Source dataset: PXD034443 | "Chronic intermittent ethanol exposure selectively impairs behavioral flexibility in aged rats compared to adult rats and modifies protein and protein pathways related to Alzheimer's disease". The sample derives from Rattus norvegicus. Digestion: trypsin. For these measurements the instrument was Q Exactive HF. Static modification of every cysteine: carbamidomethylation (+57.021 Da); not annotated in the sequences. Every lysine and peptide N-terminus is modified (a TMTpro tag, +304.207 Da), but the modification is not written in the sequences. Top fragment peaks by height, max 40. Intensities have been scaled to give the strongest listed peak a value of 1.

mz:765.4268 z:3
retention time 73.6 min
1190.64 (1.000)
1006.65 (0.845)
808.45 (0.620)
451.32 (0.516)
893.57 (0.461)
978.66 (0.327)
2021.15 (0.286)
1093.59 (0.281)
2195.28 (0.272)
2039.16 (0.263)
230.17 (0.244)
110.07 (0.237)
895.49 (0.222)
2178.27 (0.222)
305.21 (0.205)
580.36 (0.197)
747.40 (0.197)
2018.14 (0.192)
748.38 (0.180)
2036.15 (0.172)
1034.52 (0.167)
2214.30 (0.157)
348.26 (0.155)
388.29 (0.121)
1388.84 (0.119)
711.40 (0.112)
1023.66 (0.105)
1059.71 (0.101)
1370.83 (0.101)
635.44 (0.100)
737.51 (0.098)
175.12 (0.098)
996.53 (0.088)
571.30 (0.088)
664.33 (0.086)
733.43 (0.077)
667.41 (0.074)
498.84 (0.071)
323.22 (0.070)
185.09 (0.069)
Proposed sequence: KSS(ph)LPPTSPMEK (0.75); KS(ph)SLPPTSPMEK (0.25)
These differ only in where the modification sits.
Measured neutral mass: 2293.259 Da
Assignments (first sequence):
internal SP: 185.09
cleaved tag: 305.21
y1: 451.32
y2: 580.36
y3: 711.40
b1: 737.51
y4: 808.45
b3-H3PO4: 893.57
y5: 895.49
y6: 996.53
b4-H3PO4: 1006.65
y7: 1093.59
y8: 1190.64
b8-H3PO4: 1388.84